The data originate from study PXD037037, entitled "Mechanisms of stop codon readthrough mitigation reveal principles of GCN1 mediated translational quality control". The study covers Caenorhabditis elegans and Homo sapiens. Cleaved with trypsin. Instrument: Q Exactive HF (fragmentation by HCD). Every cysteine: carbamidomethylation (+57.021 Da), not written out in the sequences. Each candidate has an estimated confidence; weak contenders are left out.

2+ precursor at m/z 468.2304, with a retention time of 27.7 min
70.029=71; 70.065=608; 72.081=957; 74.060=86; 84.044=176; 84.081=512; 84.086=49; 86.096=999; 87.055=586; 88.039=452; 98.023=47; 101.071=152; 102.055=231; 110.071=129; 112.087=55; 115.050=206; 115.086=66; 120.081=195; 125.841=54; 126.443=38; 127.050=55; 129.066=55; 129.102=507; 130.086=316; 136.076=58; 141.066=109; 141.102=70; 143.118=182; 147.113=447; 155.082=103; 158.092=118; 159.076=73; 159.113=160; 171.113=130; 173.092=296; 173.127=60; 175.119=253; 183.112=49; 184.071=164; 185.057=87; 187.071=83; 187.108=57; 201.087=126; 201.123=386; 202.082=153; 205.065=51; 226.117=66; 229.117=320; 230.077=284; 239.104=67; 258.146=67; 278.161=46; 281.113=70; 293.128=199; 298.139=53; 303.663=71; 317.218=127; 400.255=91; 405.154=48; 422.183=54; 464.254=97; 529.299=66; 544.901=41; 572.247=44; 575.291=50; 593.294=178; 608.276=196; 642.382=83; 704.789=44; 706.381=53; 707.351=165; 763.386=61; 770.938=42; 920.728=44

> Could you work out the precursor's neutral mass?
The value is 934.446 Da, the product of (m/z − 1.00728) and 2.

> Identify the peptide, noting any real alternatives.
NDLEM(ox)GIK (highly likely)

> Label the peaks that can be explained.
y1: 147.113
y3: 317.218
y4: 464.254
y5: 593.294
y6: 706.381
b2: 230.077
y1-H2O: 129.102
y1-NH3: 130.086
y4-CH4SO: 400.255
y5-CH4SO: 529.299
y5-H2O: 575.291
y6-CH4SO: 642.382
a1: 87.055
a2: 202.082
E-H2O immonium: 84.044
K-NH3 immonium: 84.081
L/I immonium: 86.096
D immonium: 88.039
E immonium: 102.055

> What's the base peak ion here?
m/z: 86.096 | Ion: L/I immonium | Description: the immonium ion of leucine or isoleucine

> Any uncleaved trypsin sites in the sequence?
No missed sites.

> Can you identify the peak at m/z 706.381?
m/z 706.381 is labelled y6, which refers to the last 6 residues (LEMGIK), charge 1+.

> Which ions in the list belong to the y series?
y1, y3, y4, y5 and y6.